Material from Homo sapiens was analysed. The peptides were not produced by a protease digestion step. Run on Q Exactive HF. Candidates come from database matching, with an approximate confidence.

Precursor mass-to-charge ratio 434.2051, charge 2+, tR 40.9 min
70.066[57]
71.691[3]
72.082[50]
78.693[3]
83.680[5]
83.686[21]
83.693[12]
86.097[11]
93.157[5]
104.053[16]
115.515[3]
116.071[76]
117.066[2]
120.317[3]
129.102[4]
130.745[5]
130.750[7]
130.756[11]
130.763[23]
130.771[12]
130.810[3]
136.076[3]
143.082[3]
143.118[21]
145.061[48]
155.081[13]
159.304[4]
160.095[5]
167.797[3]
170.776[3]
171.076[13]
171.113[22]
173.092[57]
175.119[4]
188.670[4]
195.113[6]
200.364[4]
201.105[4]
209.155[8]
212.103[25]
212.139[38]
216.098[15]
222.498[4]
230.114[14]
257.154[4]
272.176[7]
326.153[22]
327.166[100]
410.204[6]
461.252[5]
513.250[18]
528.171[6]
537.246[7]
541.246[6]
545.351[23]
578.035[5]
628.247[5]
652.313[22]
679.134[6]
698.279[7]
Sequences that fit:
1. SGAPPMPGGP: near certain
Mods: none | Share of listed intensity explained: 57% | Backbone bonds with an ion: 7 of 9 | Source protein: MAPK-interacting and spindle-stabilizing protein-like (MAPK1IP1L, Q8NDC0) | Protein positions: 232-241 | Species: Homo sapiens | Precursor neutral mass: 866.396 Da
Matched peaks:
116.071	y1
173.092	y2
230.114	y3
327.166	y4
652.313	y7
145.061	b2
216.098	b3
410.204	b5
541.246	b6
155.081	y2-H2O
212.103	y3-H2O
117.066	a2
513.250	a6
195.113	int(PP)
326.153	int(PPM)
537.246	int(PPMPGG)
70.066	imm P
104.053	imm M